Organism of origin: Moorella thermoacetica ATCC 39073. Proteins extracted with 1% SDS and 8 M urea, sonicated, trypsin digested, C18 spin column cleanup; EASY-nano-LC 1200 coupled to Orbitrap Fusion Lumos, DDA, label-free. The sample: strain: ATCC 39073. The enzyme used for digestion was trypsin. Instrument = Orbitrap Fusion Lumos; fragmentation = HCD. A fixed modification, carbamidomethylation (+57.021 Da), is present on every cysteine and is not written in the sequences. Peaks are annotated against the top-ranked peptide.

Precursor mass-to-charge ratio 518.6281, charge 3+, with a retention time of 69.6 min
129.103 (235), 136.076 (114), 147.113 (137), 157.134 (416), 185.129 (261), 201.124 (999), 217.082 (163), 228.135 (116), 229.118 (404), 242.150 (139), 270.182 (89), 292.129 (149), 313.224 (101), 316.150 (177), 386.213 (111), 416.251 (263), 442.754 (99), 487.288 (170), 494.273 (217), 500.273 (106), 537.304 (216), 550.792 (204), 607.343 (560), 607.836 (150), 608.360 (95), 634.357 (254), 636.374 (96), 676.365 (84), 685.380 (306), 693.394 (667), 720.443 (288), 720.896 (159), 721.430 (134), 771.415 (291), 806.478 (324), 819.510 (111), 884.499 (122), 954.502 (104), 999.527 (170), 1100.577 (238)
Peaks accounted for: 201.124 y2-NH3; 157.134 a2; 685.380 y13++; 771.415 y7; 416.251 y4; 185.129 b2; 634.357 y6; 1100.577 y10; 129.103 y1-H2O; 550.792 y10++; 487.288 y5; 999.527 y9; 217.082 internal-TD; 720.896 y14++; 242.150 b3; 147.113 y1; 884.499 y8; 228.135 internal-AGV; 386.213 y7++; 500.273 y9++; 442.754 y8++; 270.182 internal-GVL
Candidate: LAGVLTDIHFAPTAK - 0.99
Modifications: none
Elemental formula: C72H116N18O20
Error: +0.7 ppm
Cleavages seen: 11 of 14
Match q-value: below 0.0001
Measured neutral mass: 1552.862 Da
Likely also present: DLLGVYQVK/2 at m/z 517.80, with 229.118 b2; 537.304 y4; 636.374 y5; 693.394 y6; 806.478 y7